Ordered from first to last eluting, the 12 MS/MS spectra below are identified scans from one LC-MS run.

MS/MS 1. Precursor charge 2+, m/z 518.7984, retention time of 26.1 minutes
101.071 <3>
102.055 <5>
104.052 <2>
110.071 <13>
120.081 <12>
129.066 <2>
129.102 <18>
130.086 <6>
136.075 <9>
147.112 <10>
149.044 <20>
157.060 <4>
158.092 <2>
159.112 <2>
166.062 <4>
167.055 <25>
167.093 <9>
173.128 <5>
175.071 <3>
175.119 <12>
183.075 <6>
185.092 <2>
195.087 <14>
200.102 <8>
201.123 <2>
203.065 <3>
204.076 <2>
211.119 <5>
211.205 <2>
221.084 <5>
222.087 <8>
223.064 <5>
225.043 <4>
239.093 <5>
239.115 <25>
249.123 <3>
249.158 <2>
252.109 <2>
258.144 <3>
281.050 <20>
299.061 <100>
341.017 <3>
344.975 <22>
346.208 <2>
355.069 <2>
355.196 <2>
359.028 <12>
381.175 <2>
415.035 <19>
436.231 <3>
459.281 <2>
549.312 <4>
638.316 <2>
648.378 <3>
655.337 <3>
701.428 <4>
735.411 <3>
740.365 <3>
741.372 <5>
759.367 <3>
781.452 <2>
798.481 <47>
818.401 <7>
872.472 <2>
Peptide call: THPSVAVGLR [0.90]
Elemental formula: C45H77N15O13
Theoretical neutral mass: 1035.5825 Da
Bond coverage: 3 of 9
Order not shown by the fragments: T1-H2, S4-L9
Peak annotations: 175.119 is y1 +R, 701.428 is y7, 798.481 is y8 +P, 239.115 is b2 +TH, 158.092 is y1-NH3, 781.452 is y8-NH3, 211.119 is a2, 258.144 is int(SVA), 355.196 is int(PSVA), 110.071 is imm(H)

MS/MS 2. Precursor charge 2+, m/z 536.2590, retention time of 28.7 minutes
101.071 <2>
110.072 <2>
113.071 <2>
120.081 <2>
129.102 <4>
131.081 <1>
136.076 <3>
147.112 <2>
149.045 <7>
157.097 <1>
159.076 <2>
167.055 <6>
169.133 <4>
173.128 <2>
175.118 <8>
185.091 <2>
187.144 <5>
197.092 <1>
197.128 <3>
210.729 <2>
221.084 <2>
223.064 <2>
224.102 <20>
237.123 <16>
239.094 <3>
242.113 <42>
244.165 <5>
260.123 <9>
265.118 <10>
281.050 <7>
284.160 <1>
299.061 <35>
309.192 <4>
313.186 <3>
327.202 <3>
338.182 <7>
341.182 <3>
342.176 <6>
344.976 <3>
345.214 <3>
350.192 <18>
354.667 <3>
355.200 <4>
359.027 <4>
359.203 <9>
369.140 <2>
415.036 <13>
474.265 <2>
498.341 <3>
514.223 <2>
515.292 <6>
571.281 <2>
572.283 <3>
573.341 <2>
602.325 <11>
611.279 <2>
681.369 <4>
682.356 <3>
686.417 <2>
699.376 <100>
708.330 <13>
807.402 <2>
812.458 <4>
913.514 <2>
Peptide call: TYVPASDYR [0.90]
Elemental formula: C48H70N12O16
Theoretical neutral mass: 1070.5033 Da
Bond coverage: 5 of 8
Order not shown by the fragments: T1-Y2, A5-D7
Peak annotations: 175.118 is y1 +R, 338.182 is y2 +Y, 611.279 is y5 +ASD, 708.330 is y6 +P, 354.667 is y6^2, 807.402 is y7 +V, 265.118 is b2 +TY, 237.123 is a2, 136.076 is imm(Y)

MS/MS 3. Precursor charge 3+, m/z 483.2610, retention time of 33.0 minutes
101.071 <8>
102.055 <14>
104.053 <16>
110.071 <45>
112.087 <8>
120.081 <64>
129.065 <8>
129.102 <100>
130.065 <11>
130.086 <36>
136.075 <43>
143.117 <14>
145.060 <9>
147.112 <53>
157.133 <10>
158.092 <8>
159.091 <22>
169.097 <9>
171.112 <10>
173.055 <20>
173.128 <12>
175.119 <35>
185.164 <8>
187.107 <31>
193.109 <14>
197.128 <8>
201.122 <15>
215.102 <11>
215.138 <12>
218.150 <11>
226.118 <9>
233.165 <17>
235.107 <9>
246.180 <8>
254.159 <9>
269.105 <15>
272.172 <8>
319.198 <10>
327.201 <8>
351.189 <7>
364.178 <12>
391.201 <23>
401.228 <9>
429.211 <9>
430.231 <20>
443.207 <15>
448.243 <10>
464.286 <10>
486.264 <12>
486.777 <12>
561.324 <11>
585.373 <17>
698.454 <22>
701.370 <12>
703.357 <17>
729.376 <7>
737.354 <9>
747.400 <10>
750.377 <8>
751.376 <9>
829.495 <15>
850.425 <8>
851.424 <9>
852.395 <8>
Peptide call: RPFKGDWLETAK [0.99]
Elemental formula: C67H102N18O18
Theoretical neutral mass: 1446.7619 Da
Bond coverage: 8 of 11
Order not shown by the fragments: R1-P2, K4-D6
Peak annotations: 147.112 is y1 +K, 218.150 is y2 +A, 319.198 is y3 +T, 448.243 is y4 +E, 561.324 is y5 +L, 747.400 is y6 +W, 254.159 is b2 +RP, 401.228 is b3 +F, 701.370 is b6 +KGD, 351.189 is b6^2, 129.102 is y1-H2O, 130.086 is y1-NH3, 430.231 is y4-H2O, 429.211 is int(WLE), 102.055 is imm(E), 112.087 is imm(R-NH3), 120.081 is imm(F), 159.091 is imm(W)

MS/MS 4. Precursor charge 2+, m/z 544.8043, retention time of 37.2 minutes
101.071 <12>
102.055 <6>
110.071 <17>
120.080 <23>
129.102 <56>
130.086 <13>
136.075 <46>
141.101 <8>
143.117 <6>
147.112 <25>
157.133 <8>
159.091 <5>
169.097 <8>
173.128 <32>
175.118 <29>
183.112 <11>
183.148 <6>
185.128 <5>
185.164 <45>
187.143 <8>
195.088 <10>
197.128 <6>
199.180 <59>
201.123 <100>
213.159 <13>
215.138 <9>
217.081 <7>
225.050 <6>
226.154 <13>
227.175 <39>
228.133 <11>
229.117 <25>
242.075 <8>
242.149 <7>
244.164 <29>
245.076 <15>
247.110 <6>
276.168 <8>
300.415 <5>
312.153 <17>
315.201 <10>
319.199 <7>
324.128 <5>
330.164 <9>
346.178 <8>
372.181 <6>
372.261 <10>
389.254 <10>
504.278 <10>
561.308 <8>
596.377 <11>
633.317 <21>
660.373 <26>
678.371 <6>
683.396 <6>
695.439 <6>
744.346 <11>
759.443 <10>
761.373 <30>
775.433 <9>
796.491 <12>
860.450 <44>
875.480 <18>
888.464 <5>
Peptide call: DITVVM[Oxidation]VAPK [0.99]
Elemental formula: C48H85N11O15S
Theoretical neutral mass: 1087.5947 Da
Bond coverage: 7 of 9
Order not shown by the fragments: D1-I2, M6-V7
Peak annotations: 147.112 is y1 +K, 244.164 is y2 +P, 315.201 is y3 +A, 561.308 is y5 +M[Oxidation]V, 660.373 is y6 +V, 759.443 is y7 +V, 229.117 is b2 +DI, 330.164 is b3 +T, 129.102 is y1-H2O, 130.086 is y1-NH3, 226.154 is y2-H2O, 596.377 is y6-CH4SO, 695.439 is y7-CH4SO, 796.491 is y8-CH4SO, 312.153 is b3-H2O, 201.123 is a2, 346.178 is int(VVM[Oxidation])

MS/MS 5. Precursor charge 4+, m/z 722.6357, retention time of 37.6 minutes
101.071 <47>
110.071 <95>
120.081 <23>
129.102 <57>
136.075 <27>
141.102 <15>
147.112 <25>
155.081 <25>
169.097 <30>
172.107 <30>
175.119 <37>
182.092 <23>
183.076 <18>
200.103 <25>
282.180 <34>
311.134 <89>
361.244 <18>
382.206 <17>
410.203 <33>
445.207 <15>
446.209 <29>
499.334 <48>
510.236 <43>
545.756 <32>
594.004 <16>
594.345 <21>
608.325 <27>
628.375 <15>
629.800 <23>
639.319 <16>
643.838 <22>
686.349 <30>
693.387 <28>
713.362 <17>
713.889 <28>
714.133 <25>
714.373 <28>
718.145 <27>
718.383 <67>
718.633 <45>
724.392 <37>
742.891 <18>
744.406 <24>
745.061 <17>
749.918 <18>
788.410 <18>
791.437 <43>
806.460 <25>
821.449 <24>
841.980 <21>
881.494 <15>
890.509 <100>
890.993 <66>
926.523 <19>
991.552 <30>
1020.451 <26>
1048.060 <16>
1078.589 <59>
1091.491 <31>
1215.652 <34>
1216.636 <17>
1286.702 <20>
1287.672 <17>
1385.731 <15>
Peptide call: QAQVVMHDQAPALIVAHSTVYEPVRK [0.99]
Elemental formula: C128H207N37O37S
Theoretical neutral mass: 2886.5174 Da
Bond coverage: 16 of 25
Order not shown by the fragments: Q1-A2, Q3-M6, H7-A10, P23-R25
Peak annotations: 147.112 is y1 +K, 499.334 is y4 +PVR, 628.375 is y5 +E, 791.437 is y6 +Y, 890.509 is y7 +V, 991.552 is y8 +T, 1078.589 is y9 +S, 1215.652 is y10 +H, 608.325 is y10^2, 643.838 is y11^2 +A, 1385.731 is y12 +V, 693.387 is y12^2, 749.918 is y13^2 +I, 806.460 is y14^2 +L, 841.980 is y15^2 +A, 594.004 is y16^3 +P, 744.406 is y20^3, 200.103 is b2 +QA, 129.102 is y1-H2O, 881.494 is y16-H2O^2, 182.092 is b2-H2O, 183.076 is b2-NH3, 311.134 is b3-NH3, 410.203 is b4-NH3, 639.319 is b6-H2O, 446.209 is b8-H2O^2, 1020.451 is b9-NH3, 510.236 is b9-H2O^2, 1091.491 is b10-NH3, 545.756 is b10-H2O^2, 629.800 is b12-H2O^2, 686.349 is b13-H2O^2, 742.891 is b14-H2O^2, 101.071 is a1, 172.107 is a2, 718.383 is p-NH3^4, 141.102 is int(AP-CO), 169.097 is int(AP), 282.180 is int(PAL), 110.071 is imm(H), 136.075 is imm(Y), 718.633 is p-NH3^4 isotope

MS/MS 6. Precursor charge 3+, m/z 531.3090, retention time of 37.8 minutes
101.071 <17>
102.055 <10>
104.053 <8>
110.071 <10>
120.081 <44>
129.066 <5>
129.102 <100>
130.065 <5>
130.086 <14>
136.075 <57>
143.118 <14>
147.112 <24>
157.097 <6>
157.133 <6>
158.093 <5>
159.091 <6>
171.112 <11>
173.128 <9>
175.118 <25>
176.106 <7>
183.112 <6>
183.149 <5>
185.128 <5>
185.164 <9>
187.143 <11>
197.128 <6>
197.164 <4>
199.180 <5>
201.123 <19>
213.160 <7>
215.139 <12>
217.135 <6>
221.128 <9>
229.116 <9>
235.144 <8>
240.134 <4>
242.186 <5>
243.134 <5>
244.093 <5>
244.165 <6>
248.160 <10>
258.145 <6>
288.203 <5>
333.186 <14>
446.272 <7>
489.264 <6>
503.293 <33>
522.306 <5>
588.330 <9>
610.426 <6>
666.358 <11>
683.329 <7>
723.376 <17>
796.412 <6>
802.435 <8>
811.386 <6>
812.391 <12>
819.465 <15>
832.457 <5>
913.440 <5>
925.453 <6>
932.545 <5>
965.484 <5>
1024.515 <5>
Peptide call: KVLVIGASTGYGLASR [0.90]
Elemental formula: C71H122N20O21
Theoretical neutral mass: 1590.9093 Da
Bond coverage: 7 of 15
Order not shown by the fragments: K1-G6, A7-T9, A14-S15
Peak annotations: 175.118 is y1 +R, 333.186 is y3 +AS, 446.272 is y4 +L, 503.293 is y5 +G, 666.358 is y6 +Y, 723.376 is y7 +G, 610.426 is b6, 158.093 is y1-NH3, 136.075 is imm(Y)

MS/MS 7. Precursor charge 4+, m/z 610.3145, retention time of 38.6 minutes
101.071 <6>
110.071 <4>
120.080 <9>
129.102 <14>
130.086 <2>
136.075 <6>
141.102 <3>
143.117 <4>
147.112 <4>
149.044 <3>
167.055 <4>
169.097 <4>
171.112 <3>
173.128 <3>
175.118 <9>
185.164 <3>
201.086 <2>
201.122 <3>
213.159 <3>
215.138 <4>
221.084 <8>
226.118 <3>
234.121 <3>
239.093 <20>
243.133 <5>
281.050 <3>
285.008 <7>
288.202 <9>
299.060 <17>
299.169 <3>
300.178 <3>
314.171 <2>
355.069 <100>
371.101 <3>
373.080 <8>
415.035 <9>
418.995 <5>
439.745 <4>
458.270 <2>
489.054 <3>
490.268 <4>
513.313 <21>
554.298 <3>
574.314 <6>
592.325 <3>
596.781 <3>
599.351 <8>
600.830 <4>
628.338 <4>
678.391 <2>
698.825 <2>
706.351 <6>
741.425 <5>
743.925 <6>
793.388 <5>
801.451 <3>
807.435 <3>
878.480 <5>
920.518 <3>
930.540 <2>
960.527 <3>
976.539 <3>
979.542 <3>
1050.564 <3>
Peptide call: VKETHQDEPQFGLQTTPVDLR [0.90]
Elemental formula: C106H168N30O36
Theoretical neutral mass: 2437.2238 Da
Bond coverage: 6 of 20
Order not shown by the fragments: V1-Q10, F11-G12, L13-Q14, P17-D19
Peak annotations: 175.118 is y1 +R, 288.202 is y2 +L, 599.351 is y5 +PVD, 300.178 is y5^2, 801.451 is y7 +TT, 596.781 is b10^2, 698.825 is b12^2 +FG, 706.351 is b6-NH3, 101.071 is imm(Q), 110.071 is imm(H), 120.080 is imm(F)

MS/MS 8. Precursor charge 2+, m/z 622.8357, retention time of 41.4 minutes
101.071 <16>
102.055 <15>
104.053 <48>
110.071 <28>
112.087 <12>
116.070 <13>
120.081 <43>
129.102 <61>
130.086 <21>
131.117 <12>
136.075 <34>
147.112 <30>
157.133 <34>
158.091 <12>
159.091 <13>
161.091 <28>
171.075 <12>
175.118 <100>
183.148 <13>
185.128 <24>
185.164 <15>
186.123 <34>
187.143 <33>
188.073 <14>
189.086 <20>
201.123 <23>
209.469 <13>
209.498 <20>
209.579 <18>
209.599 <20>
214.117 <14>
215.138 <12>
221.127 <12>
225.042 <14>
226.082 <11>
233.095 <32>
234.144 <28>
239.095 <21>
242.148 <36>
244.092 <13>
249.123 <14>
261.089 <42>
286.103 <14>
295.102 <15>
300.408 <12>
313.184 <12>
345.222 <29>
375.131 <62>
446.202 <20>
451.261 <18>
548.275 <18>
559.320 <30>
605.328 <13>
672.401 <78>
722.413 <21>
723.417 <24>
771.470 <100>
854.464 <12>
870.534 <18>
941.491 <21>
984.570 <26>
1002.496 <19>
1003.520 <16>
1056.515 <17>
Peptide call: MENVVIVDAVR [0.99]
Elemental formula: C53H93N15O17S
Theoretical neutral mass: 1243.6595 Da
Bond coverage: 7 of 10
Order not shown by the fragments: M1-E2, V7-D8, A9-V10
Peak annotations: 175.118 is y1 +R, 345.222 is y3 +AV, 559.320 is y5 +VD, 672.401 is y6 +I, 771.470 is y7 +V, 870.534 is y8 +V, 984.570 is y9 +N, 261.089 is b2 +ME, 375.131 is b3 +N, 158.091 is y1-NH3, 233.095 is a2, 313.184 is int(NVV), 102.055 is imm(E), 104.053 is imm(M), 112.087 is imm(R-NH3)

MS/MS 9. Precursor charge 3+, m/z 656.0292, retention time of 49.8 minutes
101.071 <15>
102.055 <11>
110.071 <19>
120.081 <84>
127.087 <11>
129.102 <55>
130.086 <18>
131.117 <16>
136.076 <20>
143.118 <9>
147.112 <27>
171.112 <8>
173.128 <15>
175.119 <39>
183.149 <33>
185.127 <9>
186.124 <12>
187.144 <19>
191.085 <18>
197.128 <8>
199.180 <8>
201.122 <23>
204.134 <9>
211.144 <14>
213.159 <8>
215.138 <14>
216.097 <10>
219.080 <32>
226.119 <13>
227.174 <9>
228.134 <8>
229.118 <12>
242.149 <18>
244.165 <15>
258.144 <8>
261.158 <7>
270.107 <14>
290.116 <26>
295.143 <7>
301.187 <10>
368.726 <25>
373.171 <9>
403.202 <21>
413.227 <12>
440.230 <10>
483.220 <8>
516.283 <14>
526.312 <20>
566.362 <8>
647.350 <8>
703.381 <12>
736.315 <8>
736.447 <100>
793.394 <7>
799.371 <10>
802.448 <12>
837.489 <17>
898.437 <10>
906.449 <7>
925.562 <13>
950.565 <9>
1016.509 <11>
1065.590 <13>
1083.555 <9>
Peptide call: M[Oxidation]AALIQSGLDLTPIITHR [0.99]
Elemental formula: C86H148N24O26S
Theoretical neutral mass: 1965.0717 Da
Bond coverage: 11 of 17
Order not shown by the fragments: M1-A2, Q6-L9, P13-I14, T16-H17
Peak annotations: 175.119 is y1 +R, 413.227 is y3 +TH, 526.312 is y4 +I, 736.447 is y6 +PI, 368.726 is y6^2, 837.489 is y7 +T, 950.565 is y8 +L, 1065.590 is y9 +D, 219.080 is b2 +M[Oxidation]A, 290.116 is b3 +A, 403.202 is b4 +L, 516.283 is b5 +I, 1016.509 is b10, 226.119 is b3-CH4SO, 191.085 is a2, 258.144 is int(SGL), 373.171 is int(SGLD), 101.071 is imm(Q), 110.071 is imm(H)

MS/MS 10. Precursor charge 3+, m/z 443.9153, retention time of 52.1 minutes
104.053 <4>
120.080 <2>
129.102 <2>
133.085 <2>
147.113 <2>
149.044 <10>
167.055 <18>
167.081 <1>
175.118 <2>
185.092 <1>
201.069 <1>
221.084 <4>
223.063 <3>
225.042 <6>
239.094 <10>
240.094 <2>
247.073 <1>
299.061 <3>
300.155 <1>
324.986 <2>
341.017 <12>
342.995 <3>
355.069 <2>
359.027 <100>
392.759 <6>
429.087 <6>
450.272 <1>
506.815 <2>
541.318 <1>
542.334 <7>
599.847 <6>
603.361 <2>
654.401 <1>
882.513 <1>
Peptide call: MDALDLLLNRR [0.90]
Elemental formula: C56H100N18O17S
Theoretical neutral mass: 1328.7235 Da
Bond coverage: 6 of 10
Order not shown by the fragments: L6-R10
Peak annotations: 175.118 is y1 +R, 392.759 is y6^2, 450.272 is y7^2 +D, 506.815 is y8^2 +L, 542.334 is y9^2 +A, 599.847 is y10^2 +D, 247.073 is b2 +MD, 541.318 is y4-NH3, 654.401 is y5-NH3, 882.513 is y7-NH3, 104.053 is imm(M)

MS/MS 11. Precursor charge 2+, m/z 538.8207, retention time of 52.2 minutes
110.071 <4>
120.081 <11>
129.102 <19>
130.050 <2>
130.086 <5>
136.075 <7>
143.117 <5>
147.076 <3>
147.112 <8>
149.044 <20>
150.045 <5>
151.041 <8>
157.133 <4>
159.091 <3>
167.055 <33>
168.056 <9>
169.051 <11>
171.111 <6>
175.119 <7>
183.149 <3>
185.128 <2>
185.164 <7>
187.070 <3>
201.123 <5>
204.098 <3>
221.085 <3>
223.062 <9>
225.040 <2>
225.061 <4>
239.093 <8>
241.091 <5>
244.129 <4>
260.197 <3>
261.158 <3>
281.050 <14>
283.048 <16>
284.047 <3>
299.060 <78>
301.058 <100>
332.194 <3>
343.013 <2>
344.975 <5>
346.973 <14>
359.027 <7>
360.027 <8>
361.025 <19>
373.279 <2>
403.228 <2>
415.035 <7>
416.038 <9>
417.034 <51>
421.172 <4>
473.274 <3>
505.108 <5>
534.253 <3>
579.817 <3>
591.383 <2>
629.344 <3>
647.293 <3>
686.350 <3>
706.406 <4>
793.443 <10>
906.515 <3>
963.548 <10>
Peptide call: LGLSDAFLIK [0.90]
Elemental formula: C51H85N11O14
Theoretical neutral mass: 1075.6277 Da
Bond coverage: 8 of 9
Order not shown by the fragments: A6-F7
Peak annotations: 147.112 is y1 +K, 260.197 is y2 +I, 373.279 is y3 +L, 591.383 is y5 +AF, 706.406 is y6 +D, 793.443 is y7 +S, 906.515 is y8 +L, 963.548 is y9 +G, 171.111 is b2 +LG, 129.102 is y1-H2O, 130.086 is y1-NH3, 473.274 is y9-H2O^2, 686.350 is b7-H2O, 143.117 is a2, 120.081 is imm(F)

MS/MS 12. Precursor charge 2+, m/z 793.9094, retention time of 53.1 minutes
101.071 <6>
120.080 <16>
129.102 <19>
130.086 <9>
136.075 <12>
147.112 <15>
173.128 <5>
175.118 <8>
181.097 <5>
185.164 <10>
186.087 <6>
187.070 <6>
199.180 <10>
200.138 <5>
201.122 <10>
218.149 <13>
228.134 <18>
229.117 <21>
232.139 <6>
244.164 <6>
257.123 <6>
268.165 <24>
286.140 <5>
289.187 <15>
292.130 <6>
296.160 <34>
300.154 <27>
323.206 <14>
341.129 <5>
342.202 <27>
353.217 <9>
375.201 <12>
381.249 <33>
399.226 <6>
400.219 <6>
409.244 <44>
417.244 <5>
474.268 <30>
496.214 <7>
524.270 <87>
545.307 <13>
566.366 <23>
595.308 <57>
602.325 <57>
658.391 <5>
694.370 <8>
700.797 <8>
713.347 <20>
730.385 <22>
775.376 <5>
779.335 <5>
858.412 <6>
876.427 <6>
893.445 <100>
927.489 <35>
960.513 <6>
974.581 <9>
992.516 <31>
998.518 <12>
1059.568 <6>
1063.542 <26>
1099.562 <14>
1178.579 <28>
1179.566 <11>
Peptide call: [Gln->pyro-Glu]-QAIIDAVYQGAGQAAK [0.99]
Elemental formula: C70H111N19O23
Theoretical neutral mass: 1585.8100 Da
Bond coverage: 13 of 15
Order not shown by the fragments: Q1-I3
Peak annotations: 147.112 is y1 +K, 218.149 is y2 +A, 289.187 is y3 +A, 417.244 is y4 +Q, 474.268 is y5 +G, 545.307 is y6 +A, 602.325 is y7 +G, 730.385 is y8 +Q, 893.445 is y9 +Y, 992.516 is y10 +V, 1063.542 is y11 +A, 1178.579 is y12 +D, 296.160 is b3 +[Gln->pyro-Glu]-QAI, 409.244 is b4 +I, 524.270 is b5 +D, 595.308 is b6 +A, 694.370 is b7 +V, 129.102 is y1-H2O, 130.086 is y1-NH3, 200.138 is y2-H2O, 201.122 is y2-NH3, 400.219 is y4-NH3, 876.427 is y9-NH3, 268.165 is a3, 381.249 is a4, 186.087 is int(QG), 187.070 is int(DA), 229.117 is int(ID), 257.123 is int(QGA), 286.140 is int(DAV), 292.130 is int(YQ), 300.154 is int(IDA), 342.202 is int(IID), 101.071 is imm(Q), 136.075 is imm(Y)

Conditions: Proteolytic enzyme: trypsin. Measured on Q Exactive HF.